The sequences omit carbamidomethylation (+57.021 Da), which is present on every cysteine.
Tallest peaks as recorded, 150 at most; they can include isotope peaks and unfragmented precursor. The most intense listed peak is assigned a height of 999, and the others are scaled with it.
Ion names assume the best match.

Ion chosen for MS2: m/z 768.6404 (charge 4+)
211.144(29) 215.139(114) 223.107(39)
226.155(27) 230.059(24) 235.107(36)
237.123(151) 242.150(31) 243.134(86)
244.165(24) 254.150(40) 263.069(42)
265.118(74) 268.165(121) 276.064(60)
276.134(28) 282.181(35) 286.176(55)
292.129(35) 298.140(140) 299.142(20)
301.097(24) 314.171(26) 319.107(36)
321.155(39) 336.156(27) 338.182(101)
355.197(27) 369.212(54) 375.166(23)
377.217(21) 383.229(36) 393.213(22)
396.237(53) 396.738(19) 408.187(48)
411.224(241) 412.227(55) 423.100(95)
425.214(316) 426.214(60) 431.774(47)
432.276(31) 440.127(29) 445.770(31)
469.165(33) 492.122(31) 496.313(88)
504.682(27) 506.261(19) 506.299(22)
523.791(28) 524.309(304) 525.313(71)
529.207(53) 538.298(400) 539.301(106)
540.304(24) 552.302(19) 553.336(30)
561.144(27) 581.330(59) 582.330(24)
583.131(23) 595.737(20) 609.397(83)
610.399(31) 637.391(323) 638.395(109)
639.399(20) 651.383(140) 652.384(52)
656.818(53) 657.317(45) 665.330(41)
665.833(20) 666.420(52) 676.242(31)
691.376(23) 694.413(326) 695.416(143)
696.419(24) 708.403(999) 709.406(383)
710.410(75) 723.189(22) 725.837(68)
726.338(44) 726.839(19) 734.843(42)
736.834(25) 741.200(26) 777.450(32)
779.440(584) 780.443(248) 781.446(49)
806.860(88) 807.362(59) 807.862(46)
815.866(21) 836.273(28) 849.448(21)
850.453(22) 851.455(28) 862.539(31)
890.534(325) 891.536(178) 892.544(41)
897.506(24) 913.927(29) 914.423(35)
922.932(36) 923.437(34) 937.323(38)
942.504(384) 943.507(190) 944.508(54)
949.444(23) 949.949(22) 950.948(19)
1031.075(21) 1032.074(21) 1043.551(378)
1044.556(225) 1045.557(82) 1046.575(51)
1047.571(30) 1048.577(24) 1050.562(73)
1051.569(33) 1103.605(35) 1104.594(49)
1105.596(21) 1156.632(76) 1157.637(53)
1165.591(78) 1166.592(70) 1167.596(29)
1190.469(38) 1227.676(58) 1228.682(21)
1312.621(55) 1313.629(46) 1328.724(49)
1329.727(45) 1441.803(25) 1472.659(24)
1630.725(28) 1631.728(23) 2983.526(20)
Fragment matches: 338.182 = y2 +YR, 425.214 = y3 +S, 538.298 = y4 +L, 651.383 = y5 +I, 708.403 = y6 +G, 779.440 = y7 +A, 942.504 = y8 +Y, 1043.551 = y9 +T, 1156.632 = y10 +I, 1227.676 = y11 +A, 1328.724 = y12 +T, 1441.803 = y13 +L, 211.144 = b2 +LP, 282.181 = b3 +A, 411.224 = b4 +E, 524.309 = b5 +L, 637.391 = b6 +L, 694.413 = b7 +G, 890.534 = b9 +PV, 1050.562 = b10 +C, 1165.591 = b11 +D, 1312.621 = b12 +M[Oxidation], 1472.659 = b13 +C, 1630.725 = b15 +SA, 321.155 = y2-NH3, 408.187 = y3-NH3, 691.376 = y6-NH3, 393.213 = b4-H2O, 506.299 = b5-H2O, 383.229 = a4, 496.313 = a5, 609.397 = a6, 666.420 = a7, 862.539 = a9, 215.139 = internal LT, 235.107 = internal YA, 237.123 = internal TY-CO, 242.150 = internal AGI, 243.134 = internal EL, 254.150 = internal GPV, 263.069 = internal DM[Oxidation], 265.118 = internal TY, 268.165 = internal LGP, 276.064 = internal CD, 286.176 = internal ALT, 292.129 = internal YAG, 298.140 = internal PAE, 301.097 = internal CSA-H2O, 314.171 = internal AEL, 319.107 = internal CSA, 336.156 = internal TYA, 423.100 = internal CDM[Oxidation], 581.330 = internal PAELLG, 583.131 = internal CDM[Oxidation]C, 299.142 = internal PAE 13C, 412.227 = b4 13C, 426.214 = y3 13C, 525.313 = b5 13C, 539.301 = y4 13C, 540.304 = y4 13C2, 582.330 = internal PAELLG 13C, 610.399 = a6 13C, 638.395 = b6 13C, 639.399 = b6 13C2, 652.384 = y5 13C, 695.416 = b7 13C, 696.419 = b7 13C2, 709.406 = y6 13C, 710.410 = y6 13C2, 780.443 = y7 13C, 781.446 = y7 13C2, 891.536 = b9 13C, 892.544 = b9 13C2, 943.507 = y8 13C, 944.508 = y8 13C2, 1044.556 = y9 13C, 1045.557 = y9 13C2, 1051.569 = b10 13C, 1157.637 = y10 13C, 1166.592 = b11 13C, 1167.596 = b11 13C2, 1228.682 = y11 13C, 1313.629 = b12 13C, 1329.727 = y12 13C, 1631.728 = b15 13C
Candidates:
#1 LPAELLGPVCDM[Oxidation]CSALTAITYAGILSYR	0.99
PTMs: oxidation on M12 | Calculated mass: 3070.5178 Da | Precursor mass error: +4.8 ppm | Share of listed intensity explained: 82% | From protein: 5,10-methenyltetrahydromethanopterin hydrogenase (hmd, O27211) | Position in protein: 243-270 | Species: Methanothermobacter thermautotrophicus | Residues the ladder does not order: L1-P2, P8-V9, S14-A15, Y27-R28

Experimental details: Experimental condition: organism: SEM1b microbial consortium (Ruminiclostridium thermocellum, Coprothermobacter proteolyticus, Methanothermobacter thermautotrophicus and others); material: cells from culture; medium: spruce cellulose medium; time: 23 h. The protease used was trypsin. The instrument in this experiment was Q Exactive; ions were fragmented by HCD.